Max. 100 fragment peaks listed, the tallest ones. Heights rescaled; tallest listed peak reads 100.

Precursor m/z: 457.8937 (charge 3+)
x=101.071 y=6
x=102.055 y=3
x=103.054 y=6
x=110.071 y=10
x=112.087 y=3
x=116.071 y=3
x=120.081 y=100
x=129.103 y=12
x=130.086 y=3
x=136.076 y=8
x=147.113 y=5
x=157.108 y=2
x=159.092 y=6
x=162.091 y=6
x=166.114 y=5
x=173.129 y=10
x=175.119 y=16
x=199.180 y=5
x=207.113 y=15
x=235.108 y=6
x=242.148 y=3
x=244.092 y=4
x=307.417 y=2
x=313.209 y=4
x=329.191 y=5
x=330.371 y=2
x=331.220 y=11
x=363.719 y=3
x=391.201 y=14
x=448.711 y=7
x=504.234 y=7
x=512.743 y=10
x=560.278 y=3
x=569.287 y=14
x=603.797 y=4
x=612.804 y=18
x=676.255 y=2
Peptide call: FSIQDTSFDRR - very high
PTMs: none
Chemical formula: C59H90N18O20
Mass error: +1.0 ppm
Share of listed intensity explained: 73%
Cleavages seen: 7 of 10
From protein: Twitchin-like (LOC103512724, A0A3Q0J0B8)
Protein positions: 981-991
Organism: Diaphorina citri
Fragment matches:
Q immonium: 101.071
R-NH3 immonium: 112.087
F immonium: 120.081
y1-H2O: 157.108
y2++: 166.114
y1: 175.119
a2: 207.113
b2: 235.108
internal IQ: 242.148
internal QD: 244.092
y2-H2O: 313.209
y2: 331.220
y6++: 391.201
y7++: 448.711
y8-NH3++: 504.234
y8++: 512.743
y9-H2O++: 560.278
y9++: 569.287
y10-H2O++: 603.797
y10++: 612.804

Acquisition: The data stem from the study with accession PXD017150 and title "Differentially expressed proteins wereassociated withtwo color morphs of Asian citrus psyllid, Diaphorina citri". The material is from Diaphorina citri. The study compares protein profiles of blue and non-blue (gray and yellow) color morphs of the Asian citrus psyllid, which differ in flight capacity and in how efficiently they transmit the Huanglongbing-associated bacterium. It also asks how infection with that bacterium changes the abundance of immunity-related proteins in each morph. Peptides were generated by digestion with trypsin. The mass spectrometer used for acquisition was Q Exactive.